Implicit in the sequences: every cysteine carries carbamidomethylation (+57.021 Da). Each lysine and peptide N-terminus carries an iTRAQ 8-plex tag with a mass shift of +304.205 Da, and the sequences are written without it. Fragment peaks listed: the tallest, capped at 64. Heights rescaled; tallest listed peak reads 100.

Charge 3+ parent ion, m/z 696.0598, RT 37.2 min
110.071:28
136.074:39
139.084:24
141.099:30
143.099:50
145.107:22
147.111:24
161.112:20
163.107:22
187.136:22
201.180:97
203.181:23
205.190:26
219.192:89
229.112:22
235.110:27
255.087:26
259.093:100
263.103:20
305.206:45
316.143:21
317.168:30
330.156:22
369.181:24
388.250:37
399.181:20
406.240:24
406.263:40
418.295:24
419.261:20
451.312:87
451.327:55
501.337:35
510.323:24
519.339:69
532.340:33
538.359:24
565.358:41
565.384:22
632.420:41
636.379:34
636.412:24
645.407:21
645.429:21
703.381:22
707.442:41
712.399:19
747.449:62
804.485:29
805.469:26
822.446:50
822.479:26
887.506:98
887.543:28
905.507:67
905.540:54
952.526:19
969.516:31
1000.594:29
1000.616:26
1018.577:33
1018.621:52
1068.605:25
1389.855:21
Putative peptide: TILDGTLVFDAANK
Certainty: 99%
Not ruled out: none
PTMs: only the fixed ones | Elemental formula: C80[13C]14H156N22[15N]2O28 | Monoisotopic mass: 2085.1931 Da | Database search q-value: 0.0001 | Neutral mass: 2085.158 Da | Residues whose order the peaks leave open: none
Identified fragments: 887.51: b6-H2O; 451.31: y1; 519.34: b2; 747.45: b4; 905.54: b6; 1018.62: b7; 822.45: y5; 707.44: y4; 565.36: y2; 632.42: b3; 406.26: b1; 501.34: b2-H2O; 969.52: y6; 804.49: b5; 1000.59: b7-H2O; 1068.61: y7

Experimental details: Sample species: Arachis hypogaea. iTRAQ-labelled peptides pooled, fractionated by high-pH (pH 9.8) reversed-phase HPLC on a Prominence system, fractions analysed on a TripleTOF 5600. Recorded for this sample: run type: fraction series; material: shell; extract: high-pH reversed-phase peptide fraction; itraq channels: mixed treatment conditions. Proteins were subjected to digestion with trypsin. The mass spectrometer used for acquisition was TripleTOF 5600.